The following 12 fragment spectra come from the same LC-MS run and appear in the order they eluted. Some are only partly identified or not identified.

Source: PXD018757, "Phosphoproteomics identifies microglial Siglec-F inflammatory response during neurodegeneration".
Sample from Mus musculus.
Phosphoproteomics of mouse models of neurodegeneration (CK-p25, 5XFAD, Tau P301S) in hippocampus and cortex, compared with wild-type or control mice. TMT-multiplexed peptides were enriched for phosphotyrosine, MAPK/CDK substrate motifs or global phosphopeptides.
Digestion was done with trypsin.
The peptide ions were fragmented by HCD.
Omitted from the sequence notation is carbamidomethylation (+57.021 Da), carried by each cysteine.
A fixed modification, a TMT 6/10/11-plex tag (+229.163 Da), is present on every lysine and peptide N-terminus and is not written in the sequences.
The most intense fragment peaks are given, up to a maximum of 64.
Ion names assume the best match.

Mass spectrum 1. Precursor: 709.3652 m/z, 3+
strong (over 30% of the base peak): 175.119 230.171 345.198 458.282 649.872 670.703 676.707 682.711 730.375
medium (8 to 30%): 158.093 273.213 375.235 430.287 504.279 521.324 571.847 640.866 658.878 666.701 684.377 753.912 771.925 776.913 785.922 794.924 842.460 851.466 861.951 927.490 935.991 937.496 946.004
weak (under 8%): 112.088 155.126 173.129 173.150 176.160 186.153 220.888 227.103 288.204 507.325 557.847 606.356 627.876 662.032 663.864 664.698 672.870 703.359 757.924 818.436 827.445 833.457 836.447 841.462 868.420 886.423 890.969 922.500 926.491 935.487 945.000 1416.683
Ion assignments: y1 +R = 175.119, y2 +I = 288.204, y3 +S = 375.235, y4 +E = 504.279, y6 +PE = 730.375, b1 +D = 345.198, b2 +I = 458.282, b4 +PE = 684.377, b5++ +K = 521.324, b6++ +T = 571.847, y1-NH3 = 158.093, y8-H3PO4 = 886.423, y10-H3PO4++ = 672.870, y12-H3PO4++ = 785.922, y13-H3PO4++ = 842.460, b7-H2O++ = 606.356, b8-H3PO4++ = 649.872, b11-H3PO4++ = 827.445, a2 = 430.287, precursor-H3PO4+++ = 676.707, precursor-H2O+++ = 703.359, int(PE) = 227.103, imm(R-NH3) = 112.088, cleaved tag = 230.171
Best candidate: DIPEKTSS[Phospho]PEESIR (0.55); or DIPEKTS[Phospho]SPEESIR (0.45)
Too few site-determining ions to place the modification firmly.

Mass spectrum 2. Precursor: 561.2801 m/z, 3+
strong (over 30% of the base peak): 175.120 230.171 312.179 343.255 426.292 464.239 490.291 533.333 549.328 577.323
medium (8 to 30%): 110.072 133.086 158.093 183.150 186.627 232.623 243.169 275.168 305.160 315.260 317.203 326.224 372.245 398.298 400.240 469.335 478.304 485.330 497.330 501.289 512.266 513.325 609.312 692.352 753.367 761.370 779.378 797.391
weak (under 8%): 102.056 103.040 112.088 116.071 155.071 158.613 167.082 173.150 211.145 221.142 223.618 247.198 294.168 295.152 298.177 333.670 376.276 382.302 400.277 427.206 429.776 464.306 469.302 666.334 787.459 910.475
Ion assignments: y1 +R = 175.120, y2 +H = 312.179, y3 +D = 427.206, b1 +S = 317.203, b2 +M[Oxidation] = 464.239, b3 +L = 577.323, b5 +PL = 787.459, y1-NH3 = 158.093, y2-H2O = 294.168, y2-NH3 = 295.152, y5-H3PO4 = 609.312, y5-H3PO4++ = 305.160, y7-H3PO4 = 797.391, y8-H3PO4 = 910.475, b2-CH4SO = 400.240, b3-CH4SO = 513.325, a3 = 549.328, int(PLS) = 298.177, imm(H) = 110.072, imm(R-NH3) = 112.088, cleaved tag = 230.171
Best candidate: SM[Oxidation]LPLSTS[Phospho]LDHR (0.90)

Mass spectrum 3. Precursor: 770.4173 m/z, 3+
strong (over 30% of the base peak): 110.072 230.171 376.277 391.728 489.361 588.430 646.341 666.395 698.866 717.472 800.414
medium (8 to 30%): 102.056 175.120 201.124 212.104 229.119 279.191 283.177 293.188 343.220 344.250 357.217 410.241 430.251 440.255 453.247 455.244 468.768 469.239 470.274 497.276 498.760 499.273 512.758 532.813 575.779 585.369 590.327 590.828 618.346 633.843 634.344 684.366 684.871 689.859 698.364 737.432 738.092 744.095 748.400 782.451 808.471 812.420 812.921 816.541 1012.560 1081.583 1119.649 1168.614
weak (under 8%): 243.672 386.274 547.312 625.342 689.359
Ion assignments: y1 +K = 376.277, y2 +L = 489.361, y3 +V = 588.430, y4 +E = 717.472, y5 +V = 816.541, y8 +SSE = 1119.649, b1 +R = 386.274, b3 +QA = 585.369, b3++ = 293.188, b4++ +Q = 357.217, b5-H3PO4 = 782.451, b5-H3PO4++ = 391.728, b6-H3PO4++ = 440.255, b7-H3PO4++ = 468.768, b8-H3PO4++ = 497.276, b10-H3PO4++ = 590.327, b11-H3PO4++ = 633.843, b12-H3PO4++ = 698.364, b14-H3PO4++ = 812.420, int(PGG) = 212.104, imm(E) = 102.056, cleaved tag = 230.171, b10-H3PO4++ isotope = 590.828, b11-H3PO4++ isotope = 634.344
Best candidate: RQAQS[Phospho]PGGVSSEVEVLK (0.99)

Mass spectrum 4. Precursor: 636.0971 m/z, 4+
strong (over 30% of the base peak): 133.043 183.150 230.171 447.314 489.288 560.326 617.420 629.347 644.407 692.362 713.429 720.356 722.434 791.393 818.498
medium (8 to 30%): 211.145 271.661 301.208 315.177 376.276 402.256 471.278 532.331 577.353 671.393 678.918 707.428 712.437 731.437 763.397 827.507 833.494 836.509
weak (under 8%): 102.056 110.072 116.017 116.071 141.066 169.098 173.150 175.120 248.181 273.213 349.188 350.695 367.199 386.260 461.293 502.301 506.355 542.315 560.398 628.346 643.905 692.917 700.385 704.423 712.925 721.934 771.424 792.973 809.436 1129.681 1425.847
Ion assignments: y1 +K = 376.276, y2 +A = 447.314, y3 +L = 560.398, y4 +G = 617.420, b1 +A = 301.208, b2 +T = 402.256, b3 +S = 489.288, b4 +A = 560.326, b5 +C = 720.356, b6 +A = 791.393, b3-H2O = 471.278, b4-H2O = 542.315, a1 = 273.213, a3 = 461.293, a4 = 532.331, a5 = 692.362, a6 = 763.397, imm(C(cam)) = 133.043, cleaved tag = 230.171
Best candidate: ATSACAPISS[Phospho]PKTNGLAK (0.70); or ATSACAPIS[Phospho]SPKTNGLAK (0.20); or ATSACAPISSPKT[Phospho]NGLAK (0.05)
Too few site-determining ions to place the modification firmly.

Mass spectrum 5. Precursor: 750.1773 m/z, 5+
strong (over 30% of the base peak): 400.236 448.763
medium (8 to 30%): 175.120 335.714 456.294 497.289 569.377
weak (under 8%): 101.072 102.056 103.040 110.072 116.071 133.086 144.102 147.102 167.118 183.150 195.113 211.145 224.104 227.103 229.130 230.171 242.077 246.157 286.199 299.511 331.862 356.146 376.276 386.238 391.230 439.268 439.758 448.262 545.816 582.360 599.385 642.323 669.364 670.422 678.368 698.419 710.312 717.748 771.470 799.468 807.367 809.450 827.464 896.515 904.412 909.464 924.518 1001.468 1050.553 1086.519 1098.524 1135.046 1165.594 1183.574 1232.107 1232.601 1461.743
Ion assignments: y1 +R = 175.120, y2 +A = 246.157, y4 +PL = 456.294, y5 +L = 569.377, y6 +E = 698.419, y7 +E = 827.464, y8 +P = 924.518, b4 = 599.385, b5 +A = 670.422, b5++ = 335.714, b6 +E = 799.468, b6++ = 400.236, b7 +P = 896.515, b7++ = 448.763, b8++ +P = 497.289, b9++ +P = 545.816, y2-NH3 = 229.130, y4-NH3 = 439.268, y7-H2O = 809.450, y10-H3PO4 = 1050.553, y11-H3PO4 = 1165.594, y14-H3PO4 = 1461.743, b4-NH3 = 582.360, b6-H2O++ = 391.230, b7-H2O++ = 439.758, a6 = 771.470, int(PP-CO) = 167.118, int(LP-CO) = 183.150, int(PP) = 195.113, int(LP) = 211.145, int(EP) = 227.103, int(PEE) = 356.146, int(PPREDD) = 710.312, imm(Q) = 101.072, imm(E) = 102.056, cleaved tag = 230.171
Best candidate: RAAAAEPPPPPPPPPREDDPAQDS[Phospho]GPEELPLAR (0.99)

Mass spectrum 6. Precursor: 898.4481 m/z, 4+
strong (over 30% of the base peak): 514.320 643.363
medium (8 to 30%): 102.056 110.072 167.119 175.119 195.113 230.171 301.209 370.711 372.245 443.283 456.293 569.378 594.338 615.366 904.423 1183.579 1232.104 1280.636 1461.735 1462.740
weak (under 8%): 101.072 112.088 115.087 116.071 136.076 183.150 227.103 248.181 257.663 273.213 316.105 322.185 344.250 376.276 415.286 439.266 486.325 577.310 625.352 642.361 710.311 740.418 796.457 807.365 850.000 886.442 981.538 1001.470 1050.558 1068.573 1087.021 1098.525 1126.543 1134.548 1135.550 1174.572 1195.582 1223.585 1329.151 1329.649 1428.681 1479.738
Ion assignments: y1 +R = 175.119, y4 +PLA = 456.293, y5 +L = 569.378, y9 = 981.538, b1 +A = 301.209, b2 +A = 372.245, b3 +A = 443.283, b4 +A = 514.320, b5 +E = 643.363, b6 +P = 740.418, y4-NH3 = 439.266, y10-H3PO4 = 1050.558, y14-H3PO4 = 1461.735, y21-H3PO4++ = 1134.548, b5-H2O = 625.352, a1 = 273.213, a2 = 344.250, a3 = 415.286, a4 = 486.325, a5 = 615.366, int(PP-CO) = 167.119, int(PP) = 195.113, int(EP) = 227.103, int(PPPRE) = 577.310, int(PPREDD) = 710.311, imm(Q) = 101.072, imm(E) = 102.056, imm(R-NH3) = 112.088, cleaved tag = 230.171, y14-H3PO4 isotope = 1462.740
Best candidate: AAAAEPPPPPPPPPREDDPAQDS[Phospho]GPEELPLAR (0.90)

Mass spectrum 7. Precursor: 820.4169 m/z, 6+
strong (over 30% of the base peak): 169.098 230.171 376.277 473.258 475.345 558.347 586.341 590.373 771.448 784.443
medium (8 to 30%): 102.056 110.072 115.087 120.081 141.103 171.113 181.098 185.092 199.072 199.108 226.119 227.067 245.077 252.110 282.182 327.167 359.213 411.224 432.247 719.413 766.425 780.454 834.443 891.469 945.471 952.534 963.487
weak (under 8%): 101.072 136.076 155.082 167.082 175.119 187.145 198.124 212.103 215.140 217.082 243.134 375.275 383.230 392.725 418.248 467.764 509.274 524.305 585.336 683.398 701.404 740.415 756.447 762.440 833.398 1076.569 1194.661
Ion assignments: y1 +K = 376.277, y2 +V = 475.345, y3 +D = 590.373, y4 +E = 719.413, y5 +D = 834.443, y6 +E = 963.487, y7 +I = 1076.569, b1 +E = 359.213, b2 +N = 473.258, b3 +I = 586.341, b4 +P = 683.398, b5 +T = 784.443, b7 +PA = 952.534, b9 +LE = 1194.661, y4-H2O = 701.404, y6-H2O = 945.471, b5-H2O = 766.425, a3 = 558.347, a5 = 756.447, int(PA-CO) = 141.103, int(PA) = 169.098, int(PT-CO) = 171.113, int(PT-H2O) = 181.098, int(TI-CO) = 187.145, int(PQ-CO) = 198.124, int(ES-H2O) = 199.072, int(PT) = 199.108, int(NP) = 212.103, int(TI) = 215.140, int(ES) = 217.082, int(PQ) = 226.119, int(ED-H2O) = 227.067, int(LE) = 243.134, int(ED) = 245.077, int(HN) = 252.110, int(PAL) = 282.182, int(PQT) = 327.167, int(TPAL) = 383.230, int(PALE) = 411.224, imm(Q) = 101.072, imm(E) = 102.056, imm(H) = 110.072, cleaved tag = 230.171
Best candidate: ENIPTPALEPQTTVIHNPDGNKES[Phospho]TESSNTTIEDEDVK (0.15); or ENIPTPALEPQTTVIHNPDGNKESTES[Phospho]SNTTIEDEDVK (0.15); or ENIPTPALEPQTTVIHNPDGNKESTESS[Phospho]NTTIEDEDVK (0.15); or ENIPTPALEPQTT[Phospho]VIHNPDGNKESTESSNTTIEDEDVK (0.10)
Too few site-determining ions to place the modification firmly.

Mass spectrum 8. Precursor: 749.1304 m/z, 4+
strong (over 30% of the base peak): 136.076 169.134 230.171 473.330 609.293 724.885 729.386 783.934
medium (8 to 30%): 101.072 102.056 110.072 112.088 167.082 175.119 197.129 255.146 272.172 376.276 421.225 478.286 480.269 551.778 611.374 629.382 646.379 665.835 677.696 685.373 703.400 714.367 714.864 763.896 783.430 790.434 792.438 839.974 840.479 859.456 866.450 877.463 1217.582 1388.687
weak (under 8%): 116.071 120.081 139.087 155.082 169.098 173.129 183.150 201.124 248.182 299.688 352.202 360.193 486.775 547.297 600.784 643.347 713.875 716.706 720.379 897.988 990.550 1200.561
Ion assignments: y1 +R = 175.119, y2 +P = 272.172, b7++ = 551.778, b8 +D = 1217.582, b8++ = 609.293, b9++ +L = 665.835, b10++ +P = 714.367, b11++ +V = 763.896, y2-NH3 = 255.146, y9-H3PO4 = 866.450, y11-H3PO4++ = 547.297, y13-H3PO4++ = 685.373, y15-H3PO4++ = 783.430, y16-H3PO4++ = 839.974, b8-NH3 = 1200.561, b8-NH3++ = 600.784, int(PVY) = 360.193, imm(Q) = 101.072, imm(E) = 102.056, imm(R-NH3) = 112.088, imm(Y) = 136.076, cleaved tag = 230.171, b10++ isotope = 714.864, y15-H3PO4++ isotope = 783.934
Best candidate: RAWNTEDDLPVYLARPGS[Phospho]AAQTPR (0.60); or RAWNTEDDLPVYLARPGSAAQT[Phospho]PR (0.30)
Too few site-determining ions to place the modification firmly.

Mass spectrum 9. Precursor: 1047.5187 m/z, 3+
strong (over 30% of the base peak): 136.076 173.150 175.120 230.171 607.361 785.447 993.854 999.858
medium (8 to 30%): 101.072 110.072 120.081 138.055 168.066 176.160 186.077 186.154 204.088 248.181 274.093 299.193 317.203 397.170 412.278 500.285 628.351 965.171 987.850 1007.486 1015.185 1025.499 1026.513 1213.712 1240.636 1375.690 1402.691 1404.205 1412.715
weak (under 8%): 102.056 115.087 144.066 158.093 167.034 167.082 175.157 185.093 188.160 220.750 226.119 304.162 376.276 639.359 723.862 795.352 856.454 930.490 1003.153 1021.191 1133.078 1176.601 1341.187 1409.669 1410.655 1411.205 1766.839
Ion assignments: y1 +R = 175.120, y2 +E = 304.162, y8++ = 639.359, b1 +S[Phospho] = 397.170, y1-NH3 = 158.093, y4-CH4SO = 500.285, y7-CH4SO = 856.454, y8-CH4SO = 1213.712, y8-CH4SO++ = 607.361, y9-NH3 = 1375.690, b2-H3PO4 = 412.278, b4-H3PO4 = 628.351, b5-H2O = 795.352, b7-H3PO4 = 1007.486, b11-H3PO4 = 1409.669, b20-NH3++ = 1410.655, imm(Q) = 101.072, imm(E) = 102.056, imm(Y) = 136.076, cleaved tag = 230.171
Best candidate: S[Phospho]LSESYELSSDLQDKQVEM[Oxidation]LER (0.80); or SLS[Phospho]ESYELSSDLQDKQVEM[Oxidation]LER (0.05)
Too few site-determining ions to place the modification firmly.

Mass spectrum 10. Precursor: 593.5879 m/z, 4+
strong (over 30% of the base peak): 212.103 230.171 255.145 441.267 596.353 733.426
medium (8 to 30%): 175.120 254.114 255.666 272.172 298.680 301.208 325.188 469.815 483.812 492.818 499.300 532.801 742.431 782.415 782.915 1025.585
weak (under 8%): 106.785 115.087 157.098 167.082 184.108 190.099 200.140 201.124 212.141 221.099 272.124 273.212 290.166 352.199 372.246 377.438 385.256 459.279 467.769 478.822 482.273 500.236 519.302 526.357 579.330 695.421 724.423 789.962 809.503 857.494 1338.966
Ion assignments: y1 +R = 175.120, y2 +P = 272.172, y3 +L = 385.256, y4 +N = 499.300, y5 +P = 596.353, y5++ = 298.680, y6 +V = 695.421, b1 +A = 301.208, b2 +A = 372.246, b6++ = 532.801, b11++ = 782.415, y2-NH3 = 255.145, y4-NH3 = 482.273, y5-NH3 = 579.330, y5-NH3++ = 290.166, b3-H3PO4 = 441.267, b6-H3PO4++ = 483.812, b11-H3PO4++ = 733.426, b12-H3PO4++ = 789.962, a1 = 273.212, int(PN-CO) = 184.108, int(SL) = 201.124, int(PN) = 212.103, int(PSS-H2O) = 254.114, int(PSS) = 272.124, int(PNL) = 325.188, int(PSSLD) = 500.236, int(PAK) = 526.357, cleaved tag = 230.171, b11++ isotope = 782.915
Best candidate: AAS[Phospho]PAKPSSLDLVPNLPR (0.75); or AASPAKPSS[Phospho]LDLVPNLPR (0.10); or AASPAKPS[Phospho]SLDLVPNLPR (0.10)
Too few site-determining ions to place the modification firmly.

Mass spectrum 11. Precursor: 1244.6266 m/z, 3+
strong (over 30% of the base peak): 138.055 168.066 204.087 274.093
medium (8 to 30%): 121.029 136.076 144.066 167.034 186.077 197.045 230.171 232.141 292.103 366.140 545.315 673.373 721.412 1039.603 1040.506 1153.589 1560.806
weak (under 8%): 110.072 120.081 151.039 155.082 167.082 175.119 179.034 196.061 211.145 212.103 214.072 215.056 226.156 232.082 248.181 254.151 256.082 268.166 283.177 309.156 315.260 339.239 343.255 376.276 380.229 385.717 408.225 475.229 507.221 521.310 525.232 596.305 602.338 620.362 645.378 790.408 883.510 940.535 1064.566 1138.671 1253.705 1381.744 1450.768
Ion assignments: y1 +R = 175.119, y2 +G = 232.141, y4 +QD = 475.229, y7 +TTI = 790.408, y9 +SY = 1040.506, y10 +I = 1153.589, y15 = 1560.806, b3 +SLD = 545.315, b4 +G = 602.338, b5 +A = 673.373, b7 +PI = 883.510, b8 +G = 940.535, b9 +V = 1039.603, b10 +V = 1138.671, b11 +D = 1253.705, b12 +Q = 1381.744, b13-H3PO4 = 1450.768, a5 = 645.378, int(GPG) = 212.103, int(VPG) = 254.151, int(PIG) = 268.166, int(PGPG) = 309.156, int(PGPGV) = 408.225, int(PGPGVI) = 521.310, int(PPGEGS) = 525.232, imm(Y) = 136.076, cleaved tag = 230.171
Best candidate: SLDGAPIGVVDQS[Phospho]PPGEGSVPGPGVISYTTIQDGR (0.85); or SLDGAPIGVVDQSPPGEGS[Phospho]VPGPGVISYTTIQDGR (0.10)
Too few site-determining ions to place the modification firmly.

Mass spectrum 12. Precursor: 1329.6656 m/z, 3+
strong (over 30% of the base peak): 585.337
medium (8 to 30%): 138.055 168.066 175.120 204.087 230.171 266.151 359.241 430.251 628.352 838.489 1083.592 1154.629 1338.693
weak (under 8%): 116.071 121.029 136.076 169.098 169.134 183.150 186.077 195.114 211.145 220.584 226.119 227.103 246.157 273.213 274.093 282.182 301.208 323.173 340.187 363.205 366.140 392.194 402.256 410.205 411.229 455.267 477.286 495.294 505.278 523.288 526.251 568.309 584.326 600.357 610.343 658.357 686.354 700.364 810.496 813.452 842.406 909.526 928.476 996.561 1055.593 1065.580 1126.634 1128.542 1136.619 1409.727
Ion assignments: y1 +R = 175.120, y2 +A = 246.157, y3 +L = 359.241, y5 +PE = 585.337, y6 +D = 700.364, y7 +I = 813.452, y8 +D = 928.476, y12 = 1338.693, y13 +A = 1409.727, b1 +A = 301.208, b2 +E = 430.251, b4 +PT = 628.352, b6 +PL = 838.489, b7 +A = 909.526, b8 +S = 996.561, b9 +S = 1083.592, b10 +A = 1154.629, y5-NH3 = 568.309, b4-H2O = 610.343, b9-H2O = 1065.580, b10-H2O = 1136.619, a1 = 273.213, a2 = 402.256, a4 = 600.357, a6 = 810.496, a9 = 1055.593, a10 = 1126.634, int(AP) = 169.098, int(PL-CO) = 183.150, int(PP) = 195.114, int(PL) = 211.145, int(PAG) = 226.119, int(EP) = 227.103, int(APP) = 266.151, int(PLA) = 282.182, int(PPAG) = 323.173, int(PEL) = 340.187, int(PPAGS) = 410.205, int(PPAGSL) = 523.288, int(PLAED) = 526.251, imm(Y) = 136.076, cleaved tag = 230.171
Best candidate: AEPTPLASSAPPAGSLYSS[Phospho]PVNSSAPLAEDIDPELAR (0.40); or AEPTPLASSAPPAGSLYSSPVNSS[Phospho]APLAEDIDPELAR (0.15); or AEPTPLASSAPPAGSLYSSPVNS[Phospho]SAPLAEDIDPELAR (0.10); or AEPTPLASSAPPAGSLYS[Phospho]SPVNSSAPLAEDIDPELAR (0.10)
Too few site-determining ions to place the modification firmly.